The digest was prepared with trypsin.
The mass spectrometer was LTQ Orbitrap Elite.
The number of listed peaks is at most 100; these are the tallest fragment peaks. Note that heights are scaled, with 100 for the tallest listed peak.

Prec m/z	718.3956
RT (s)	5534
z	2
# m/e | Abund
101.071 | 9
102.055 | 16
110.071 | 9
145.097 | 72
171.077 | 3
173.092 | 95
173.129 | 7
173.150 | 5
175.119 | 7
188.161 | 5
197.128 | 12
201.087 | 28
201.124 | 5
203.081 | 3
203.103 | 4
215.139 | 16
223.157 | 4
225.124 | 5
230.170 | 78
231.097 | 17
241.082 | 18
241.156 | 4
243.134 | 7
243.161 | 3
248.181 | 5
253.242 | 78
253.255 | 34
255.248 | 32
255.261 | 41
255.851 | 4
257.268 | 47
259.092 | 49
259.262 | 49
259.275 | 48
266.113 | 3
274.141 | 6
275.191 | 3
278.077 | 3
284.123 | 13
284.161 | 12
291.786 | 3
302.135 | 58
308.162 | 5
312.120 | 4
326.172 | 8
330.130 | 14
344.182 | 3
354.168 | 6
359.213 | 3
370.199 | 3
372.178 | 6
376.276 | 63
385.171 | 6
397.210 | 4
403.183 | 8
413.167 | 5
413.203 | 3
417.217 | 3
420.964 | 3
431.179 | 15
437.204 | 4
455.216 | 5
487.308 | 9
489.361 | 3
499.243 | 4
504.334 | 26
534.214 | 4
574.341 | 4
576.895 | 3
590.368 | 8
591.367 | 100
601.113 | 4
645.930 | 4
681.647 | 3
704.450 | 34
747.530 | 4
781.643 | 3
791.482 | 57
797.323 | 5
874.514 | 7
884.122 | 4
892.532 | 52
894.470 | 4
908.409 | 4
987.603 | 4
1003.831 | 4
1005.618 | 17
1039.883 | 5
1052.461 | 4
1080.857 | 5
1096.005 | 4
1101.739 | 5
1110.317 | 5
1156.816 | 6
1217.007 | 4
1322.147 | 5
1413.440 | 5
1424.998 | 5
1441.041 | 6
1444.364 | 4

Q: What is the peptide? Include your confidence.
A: TAEELTSLSQK(+229.16) - near certain, 99%

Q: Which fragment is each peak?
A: 376.28 = y1 +K(+229.16) | 504.33 = y2 +Q | 591.37 = y3 +S | 704.45 = y4 +L | 791.48 = y5 +S | 892.53 = y6 +T | 1005.62 = y7 +L | 173.09 = b2 +TA | 302.14 = b3 +E | 431.18 = b4 +E | 487.31 = y2-NH3 | 574.34 = y3-NH3 | 874.51 = y6-H2O | 987.60 = y7-H2O | 284.12 = b3-H2O | 413.17 = b4-H2O | 145.10 = a2 | 274.14 = a3 | 403.18 = a4 | 173.13 = int SL-CO | 197.13 = int LT-H2O | 201.09 = int AE | 201.12 = int SL | 215.14 = int LT | 225.12 = int EL-H2O | 231.10 = int EE-CO | 241.08 = int EE-H2O | 243.13 = int EL | 259.09 = int EE | 312.12 = int AEE-H2O | 326.17 = int ELT-H2O | 330.13 = int AEE | 344.18 = int ELT | 354.17 = int EEL-H2O | 372.18 = int EEL | 101.07 = imm(Q) | 102.06 = imm(E) | 230.17 = intact tag

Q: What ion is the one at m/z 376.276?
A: Identity of m/z 376.276: y1 - the last residue (K), charge 1+.

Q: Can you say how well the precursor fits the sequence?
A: Calculation gives m/z 718.3957, hence an error of -0.2 ppm.

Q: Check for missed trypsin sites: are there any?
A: No.

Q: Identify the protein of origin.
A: Trifunctional enzyme subunit alpha, mitochondrial (MGAL_10B033388, A0A8B6CMG1), residues 111 to 121.